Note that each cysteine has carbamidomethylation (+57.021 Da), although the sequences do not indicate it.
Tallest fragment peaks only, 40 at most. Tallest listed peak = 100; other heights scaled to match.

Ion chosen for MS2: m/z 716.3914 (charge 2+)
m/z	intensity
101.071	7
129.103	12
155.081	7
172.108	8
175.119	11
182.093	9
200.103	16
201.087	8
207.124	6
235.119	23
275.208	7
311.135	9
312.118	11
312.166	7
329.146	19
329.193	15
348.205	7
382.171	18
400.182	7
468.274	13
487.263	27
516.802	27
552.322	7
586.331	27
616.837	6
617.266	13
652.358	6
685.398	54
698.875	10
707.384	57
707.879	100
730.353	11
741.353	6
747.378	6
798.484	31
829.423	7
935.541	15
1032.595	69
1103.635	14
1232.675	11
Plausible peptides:
1. QAEAPHIVVGTPGR [confident]
Chemical formula: C62H102N20O19; Calculated monoisotopic mass: 1430.7630 Da; Share of listed intensity explained: 95%; Protein match: Eukaryotic initiation factor 4A-II (EIF4A2, Q14240); Neutral mass: 1430.768 Da
Marked peaks:
m/z 707.879: prec-17^2
m/z 1032.595: y10
m/z 707.384: prec-18^2
m/z 685.398: y7
m/z 798.484: y8
m/z 586.331: y6
m/z 487.263: y5
m/z 516.802: y10^2
m/z 235.119: internal PH
m/z 329.146: b3
m/z 382.171: b4-18
m/z 200.103: b2
m/z 329.193: y3
m/z 935.541: y9
m/z 1103.635: y11
m/z 617.266: b6-17
m/z 468.274: y9^2
m/z 730.353: b7-17
m/z 312.118: b3-17
m/z 175.119: y1
m/z 1232.675: y12
m/z 311.135: b3-18
m/z 182.093: b2-18
m/z 172.108: a2
m/z 201.087: internal AE
m/z 829.423: b8-17
m/z 552.322: y11^2
m/z 312.166: y3-17
m/z 101.071: a1
m/z 348.205: internal PHI
m/z 155.081: internal PG
m/z 400.182: b4
m/z 747.378: b7
m/z 207.124: internal PH-28
m/z 652.358: y13^2
m/z 616.837: y12^2

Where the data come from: The origin of the sample is Homo sapiens. Sample details: run type: fraction series; strain: Hep3B; material: cells; health: hepatocellular carcinoma; method: Q Exactive, data-dependent LC-MS/MS; fraction: fraction 2. Fragmentation was done with HCD.